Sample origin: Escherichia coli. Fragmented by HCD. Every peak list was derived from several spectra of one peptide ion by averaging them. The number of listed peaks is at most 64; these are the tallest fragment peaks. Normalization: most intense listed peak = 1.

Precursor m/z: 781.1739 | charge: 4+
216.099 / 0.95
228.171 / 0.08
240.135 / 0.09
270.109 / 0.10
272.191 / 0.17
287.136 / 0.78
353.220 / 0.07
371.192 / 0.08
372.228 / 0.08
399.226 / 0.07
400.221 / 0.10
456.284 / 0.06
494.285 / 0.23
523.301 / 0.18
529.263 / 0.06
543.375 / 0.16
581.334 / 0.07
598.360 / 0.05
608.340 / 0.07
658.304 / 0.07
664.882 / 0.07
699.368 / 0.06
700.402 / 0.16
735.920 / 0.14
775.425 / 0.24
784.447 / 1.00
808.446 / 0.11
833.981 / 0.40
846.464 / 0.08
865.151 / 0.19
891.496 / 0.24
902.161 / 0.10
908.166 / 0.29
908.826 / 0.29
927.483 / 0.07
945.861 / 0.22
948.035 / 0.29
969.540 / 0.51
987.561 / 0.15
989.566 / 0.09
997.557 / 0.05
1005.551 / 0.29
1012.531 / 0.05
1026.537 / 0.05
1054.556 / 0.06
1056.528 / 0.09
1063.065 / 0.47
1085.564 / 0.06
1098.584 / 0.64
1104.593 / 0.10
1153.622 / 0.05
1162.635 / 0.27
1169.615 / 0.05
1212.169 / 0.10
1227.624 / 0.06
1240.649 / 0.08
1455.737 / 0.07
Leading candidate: SQAIEGLVKAN[Deamidated]DIDVPAALIDSEIDVLRR, probability 0.99
Mods: deamidation on N11
Molecular formula: C135H229N37O47
Backbone bonds with an ion: 19 of 28
From protein: Trigger factor (tig, P0A850)
Residues: 288-316
Organism: Escherichia coli
Residues whose order the peaks leave open: S1-Q2, G6-L7, I20-D21, S22-D25, V26-R29
Peaks accounted for: 216.099 (b2) | 228.171 (internal-VK) | 240.135 (internal-PAA) | 270.109 (b3-NH3) | 272.191 (y4 2+) | 287.136 (b3) | 353.220 (internal-PAAL) | 371.192 (internal-AIEG) | 372.228 (a4) | 399.226 (internal-EGLV) | 400.221 (b4) | 494.285 (y8 2+) | 523.301 (y14 3+) | 529.263 (b5) | 543.375 (y4) | 581.334 (internal-PAALID) | 608.340 (y10 2+) | 664.882 (y11 2+) | 699.368 (b7) | 700.402 (y12 2+) | 735.920 (y13 2+) | 775.425 (y21 3+) | 784.447 (y14 2+) | 808.446 (y22 3+) | 833.981 (y15 2+) | 865.151 (y24 3+) | 891.496 (y16 2+) | 908.166 (y25 3+) | 945.861 (y26 3+) | 948.035 (y17 2+) | 969.540 (y27 3+) | 987.561 (y8) | 1005.551 (y18 2+) | 1054.556 (y19-NH3 2+) | 1063.065 (y19 2+) | 1085.564 (y9-NH3) | 1098.584 (y20 2+) | 1153.622 (y21-H2O 2+) | 1162.635 (y21 2+) | 1212.169 (y22 2+) | 1227.624 (b12) | 1455.737 (b14)